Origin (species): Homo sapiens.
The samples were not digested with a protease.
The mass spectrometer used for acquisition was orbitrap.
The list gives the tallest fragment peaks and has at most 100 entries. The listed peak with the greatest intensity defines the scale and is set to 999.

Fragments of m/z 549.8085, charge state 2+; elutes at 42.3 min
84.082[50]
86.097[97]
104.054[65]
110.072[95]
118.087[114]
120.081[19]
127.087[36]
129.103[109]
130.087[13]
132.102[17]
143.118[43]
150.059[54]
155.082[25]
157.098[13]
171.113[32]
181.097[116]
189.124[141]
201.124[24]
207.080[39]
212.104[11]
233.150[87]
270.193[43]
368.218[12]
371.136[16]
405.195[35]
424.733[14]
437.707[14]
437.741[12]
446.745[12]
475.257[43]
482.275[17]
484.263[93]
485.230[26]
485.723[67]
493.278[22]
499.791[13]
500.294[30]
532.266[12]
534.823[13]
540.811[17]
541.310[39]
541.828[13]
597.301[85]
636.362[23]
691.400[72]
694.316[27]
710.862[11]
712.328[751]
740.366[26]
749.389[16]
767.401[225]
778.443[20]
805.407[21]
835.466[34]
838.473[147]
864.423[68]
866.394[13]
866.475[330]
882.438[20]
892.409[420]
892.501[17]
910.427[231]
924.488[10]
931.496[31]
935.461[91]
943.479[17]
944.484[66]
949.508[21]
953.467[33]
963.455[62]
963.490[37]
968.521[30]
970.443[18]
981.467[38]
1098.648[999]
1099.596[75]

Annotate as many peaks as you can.
132.102: y(1) +L
233.150: y(2) +T
636.362: b(5)
767.401: b(6) +M
866.475: b(7) +V
484.263: b(8)^2 +T
482.275: b(4)-NH3
749.389: b(6)-H2O
424.733: b(7)-H2O^2
949.508: b(8)-H2O
475.257: b(8)-H2O^2
838.473: a(7)
540.811: p-H2O^2
84.082: imm(K-NH3)
86.097: imm(L/I)
104.054: imm(M)
110.072: imm(H)

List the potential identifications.
* KVRDHMVTL: 98%

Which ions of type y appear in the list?
y1 and y2.

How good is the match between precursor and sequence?
We calculate m/z 549.8081, so the error is +0.8 ppm.

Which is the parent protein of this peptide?
SANT and BTB domain regulator of class switch recombination (SANBR, Q6NSI8), residues 458 to 466.

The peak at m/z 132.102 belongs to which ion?
At m/z 132.102: y(1), corresponding to the last residue (L), charge 1+.